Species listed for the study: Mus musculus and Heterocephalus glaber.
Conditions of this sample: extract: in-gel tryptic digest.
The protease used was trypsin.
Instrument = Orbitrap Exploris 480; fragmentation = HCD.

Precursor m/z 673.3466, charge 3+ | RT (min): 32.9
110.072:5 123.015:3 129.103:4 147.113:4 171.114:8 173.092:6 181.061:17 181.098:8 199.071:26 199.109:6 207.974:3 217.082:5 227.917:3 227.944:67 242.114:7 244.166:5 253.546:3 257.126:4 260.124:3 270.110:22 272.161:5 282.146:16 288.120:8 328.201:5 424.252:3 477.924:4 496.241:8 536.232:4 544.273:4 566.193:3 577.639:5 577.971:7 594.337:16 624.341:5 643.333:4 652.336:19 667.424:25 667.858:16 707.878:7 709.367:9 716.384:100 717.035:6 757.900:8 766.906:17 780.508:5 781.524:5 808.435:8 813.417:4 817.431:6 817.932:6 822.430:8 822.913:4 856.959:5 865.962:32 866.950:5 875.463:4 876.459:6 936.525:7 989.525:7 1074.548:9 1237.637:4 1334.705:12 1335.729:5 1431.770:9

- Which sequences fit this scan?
  [+42.0106]-SSAPTTPPSVDKVDGFSRK 99%

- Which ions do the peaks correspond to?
  147.11 (y(1) +K), 594.34 (y(5)), 709.37 (y(6) +D), 808.44 (y(7) +V), 936.53 (y(8) +K), 1334.71 (y(12)), 667.86 (y(12)(2+)), 1431.77 (y(13) +P), 716.38 (y(13)(2+)), 766.91 (y(14)(2+) +T), 817.43 (y(15)(2+) +T), 865.96 (y(16)(2+) +P), 577.64 (y(16)(3+)), 217.08 (b(2) +[+42.0106]-SS), 288.12 (b(3) +A), 129.10 (y(1)-18), 707.88 (y(13)-17(2+)), 757.90 (y(14)-18(2+)), 856.96 (y(16)-18(2+)), 199.07 (b(2)-18), 270.11 (b(3)-18), 260.12 (a(3)), 171.11 (int PT-28), 181.10 (int PT-18), 199.11 (int PT), 282.15 (int PPS), 496.24 (int PPSVD), 624.34 (int PPSVDK), 577.97 (y(16)(3+)+i), 817.93 (y(15)(2+)+i)